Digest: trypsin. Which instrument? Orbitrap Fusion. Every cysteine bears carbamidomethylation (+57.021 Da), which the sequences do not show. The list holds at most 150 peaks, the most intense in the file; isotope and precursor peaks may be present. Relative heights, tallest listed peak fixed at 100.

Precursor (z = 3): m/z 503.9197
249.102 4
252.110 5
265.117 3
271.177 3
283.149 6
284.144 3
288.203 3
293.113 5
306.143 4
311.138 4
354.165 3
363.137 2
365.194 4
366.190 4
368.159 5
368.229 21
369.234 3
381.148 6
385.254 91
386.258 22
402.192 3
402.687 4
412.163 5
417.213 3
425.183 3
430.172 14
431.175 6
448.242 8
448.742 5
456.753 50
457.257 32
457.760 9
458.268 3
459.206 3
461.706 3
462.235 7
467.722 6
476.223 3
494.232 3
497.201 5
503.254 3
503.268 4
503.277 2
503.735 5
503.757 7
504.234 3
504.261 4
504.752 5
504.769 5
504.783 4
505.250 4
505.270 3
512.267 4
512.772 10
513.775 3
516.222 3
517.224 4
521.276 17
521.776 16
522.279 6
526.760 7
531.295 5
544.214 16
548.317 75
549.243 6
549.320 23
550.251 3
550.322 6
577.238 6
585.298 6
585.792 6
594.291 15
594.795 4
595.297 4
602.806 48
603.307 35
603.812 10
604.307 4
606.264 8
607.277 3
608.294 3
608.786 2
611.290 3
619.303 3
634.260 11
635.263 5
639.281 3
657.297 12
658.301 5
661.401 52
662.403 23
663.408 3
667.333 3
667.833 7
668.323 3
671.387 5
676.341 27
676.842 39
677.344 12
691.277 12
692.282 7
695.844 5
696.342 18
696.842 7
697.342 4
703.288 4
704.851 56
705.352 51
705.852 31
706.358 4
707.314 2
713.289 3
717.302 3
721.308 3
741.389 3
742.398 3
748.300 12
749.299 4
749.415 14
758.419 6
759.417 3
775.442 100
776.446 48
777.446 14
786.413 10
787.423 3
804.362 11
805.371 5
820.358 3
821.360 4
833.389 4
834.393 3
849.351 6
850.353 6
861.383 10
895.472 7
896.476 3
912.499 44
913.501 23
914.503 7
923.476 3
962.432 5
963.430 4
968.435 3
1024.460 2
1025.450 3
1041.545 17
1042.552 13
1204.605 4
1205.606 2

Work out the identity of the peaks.
252.110 is internal HN | 265.117 is internal YE-CO | 271.177 is y2-NH3 | 288.203 is y2 | 293.113 is internal YE | 306.143 is b3 | 311.138 is internal FY | 363.137 is internal EHN-H2O | 365.194 is internal HNL | 368.159 is b6^2 | 368.229 is y3-NH3 | 369.234 is y3-NH3 M+1 | 381.148 is internal EHN | 385.254 is y3 | 386.258 is y3 M+1 | 412.163 is internal YEH-H2O | 430.172 is internal YEH | 431.175 is internal YEH M+1 | 448.242 is y7-NH3^2 | 448.742 is y7-NH3^2 M+1 | 456.753 is y7^2 | 457.257 is y7^2 M+1 | 457.760 is y7^2 M+2 | 494.232 is internal EHNL | 497.201 is internal GFYE | 512.267 is y8-H2O^2 | 521.276 is y8^2 | 521.776 is y8^2 M+1 | 522.279 is y8^2 M+2 | 531.295 is y4-NH3 | 544.214 is internal YEHN | 548.317 is y4 | 549.320 is y4 M+1 | 550.322 is y4 M+2 | 577.238 is internal FYEH | 594.291 is y9-NH3^2 | 594.795 is y9-NH3^2 M+1 | 595.297 is y9-NH3^2 M+2 | 602.806 is y9^2 | 603.307 is y9^2 M+1 | 603.812 is y9^2 M+2 | 661.401 is y5 | 662.403 is y5 M+1 | 663.408 is y5 M+2 | 667.333 is y10-H2O^2 | 667.833 is y10-NH3^2 | 668.323 is b11^2 | 676.341 is y10^2 | 676.842 is y10^2 M+1 | 677.344 is y10^2 M+2 | 695.844 is y11-H2O^2 | 696.342 is y11-NH3^2 | 696.842 is y11-NH3^2 M+1 | 697.342 is y11-NH3^2 M+2 | 704.851 is y11^2 | 705.352 is y11^2 M+1 | 705.852 is y11^2 M+2 | 706.358 is y11^2 M+3 | 717.302 is b6-H2O | 758.419 is y6-NH3 | 759.417 is y6-NH3 M+1 | 775.442 is y6 | 776.446 is y6 M+1 | 777.446 is y6 M+2 | 821.360 is a7 | 849.351 is b7 | 850.353 is b7 M+1 | 895.472 is y7-NH3 | 896.476 is y7-NH3 M+1 | 912.499 is y7 | 913.501 is y7 M+1 | 914.503 is y7 M+2 | 962.432 is b8 | 963.430 is b8 M+1 | 1041.545 is y8 | 1042.552 is y8 M+1 | 1204.605 is y9 | 1205.606 is y9 M+1

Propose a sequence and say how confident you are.
TGFYEHNLYPLR
Conf.: 0.99
Lower-ranked matches: -

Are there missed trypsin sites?
The peptide contains none.

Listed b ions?
b3, b6, b7, b8 and b11.

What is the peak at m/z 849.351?
The ion b7 gives the peak at m/z 849.351; it corresponds to the first 7 residues (TGFYEHN), charge 1+.